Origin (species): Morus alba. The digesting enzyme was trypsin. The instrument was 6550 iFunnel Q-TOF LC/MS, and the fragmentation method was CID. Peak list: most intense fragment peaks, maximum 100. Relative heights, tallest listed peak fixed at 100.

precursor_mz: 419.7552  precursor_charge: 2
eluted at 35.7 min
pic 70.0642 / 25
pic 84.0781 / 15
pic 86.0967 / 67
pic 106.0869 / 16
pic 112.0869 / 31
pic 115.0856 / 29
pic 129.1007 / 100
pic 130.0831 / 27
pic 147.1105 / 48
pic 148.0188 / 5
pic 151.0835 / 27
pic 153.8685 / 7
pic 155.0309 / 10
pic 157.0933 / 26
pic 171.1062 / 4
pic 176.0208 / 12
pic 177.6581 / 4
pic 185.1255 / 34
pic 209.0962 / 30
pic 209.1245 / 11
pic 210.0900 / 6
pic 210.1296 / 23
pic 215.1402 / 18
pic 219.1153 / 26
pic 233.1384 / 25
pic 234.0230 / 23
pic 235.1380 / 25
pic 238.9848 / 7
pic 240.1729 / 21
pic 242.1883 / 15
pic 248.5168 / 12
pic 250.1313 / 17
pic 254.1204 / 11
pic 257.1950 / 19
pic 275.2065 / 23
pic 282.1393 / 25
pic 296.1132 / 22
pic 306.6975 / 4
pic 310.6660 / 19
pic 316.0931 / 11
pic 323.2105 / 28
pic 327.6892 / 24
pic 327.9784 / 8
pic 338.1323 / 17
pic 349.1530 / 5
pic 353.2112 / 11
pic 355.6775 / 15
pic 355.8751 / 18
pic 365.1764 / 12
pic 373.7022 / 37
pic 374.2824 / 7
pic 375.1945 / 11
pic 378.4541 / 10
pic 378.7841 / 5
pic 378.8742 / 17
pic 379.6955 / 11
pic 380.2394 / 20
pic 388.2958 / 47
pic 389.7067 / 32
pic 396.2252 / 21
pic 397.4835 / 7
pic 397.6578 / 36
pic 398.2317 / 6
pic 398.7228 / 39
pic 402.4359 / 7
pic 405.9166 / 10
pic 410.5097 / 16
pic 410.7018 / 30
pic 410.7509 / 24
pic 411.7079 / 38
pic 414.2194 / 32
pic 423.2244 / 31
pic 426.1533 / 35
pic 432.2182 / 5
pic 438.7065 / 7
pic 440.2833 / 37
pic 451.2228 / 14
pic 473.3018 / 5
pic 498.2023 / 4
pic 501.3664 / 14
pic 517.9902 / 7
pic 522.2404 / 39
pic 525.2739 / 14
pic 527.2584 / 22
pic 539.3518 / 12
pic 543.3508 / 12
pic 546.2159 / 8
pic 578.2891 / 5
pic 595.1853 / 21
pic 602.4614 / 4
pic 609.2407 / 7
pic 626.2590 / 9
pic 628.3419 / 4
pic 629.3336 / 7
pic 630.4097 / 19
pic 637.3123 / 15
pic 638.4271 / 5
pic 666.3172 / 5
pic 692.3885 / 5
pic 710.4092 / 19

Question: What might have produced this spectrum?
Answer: (pyro)-QPEILKK [98%]

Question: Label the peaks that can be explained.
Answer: {"imm. P": 70.06, "imm. L/I": 86.10, "y1-H2O": 129.10, "y1-NH3": 130.08, "y1": 147.11, "b2": 209.10, "y2-H2O": 257.20, "y2": 275.21, "b3": 338.13, "y3": 388.30, "precursor-H2O²⁺": 410.75, "b4": 451.22, "y4": 501.37, "y5": 630.41, "b6": 692.39}

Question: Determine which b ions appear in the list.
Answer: b2, b3, b4 and b6.

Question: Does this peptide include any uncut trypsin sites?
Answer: 1 in total, after K6.

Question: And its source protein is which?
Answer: UspA domain-containing protein (L484_023651, W9RS34, Morus notabilis), residues 68 to 74.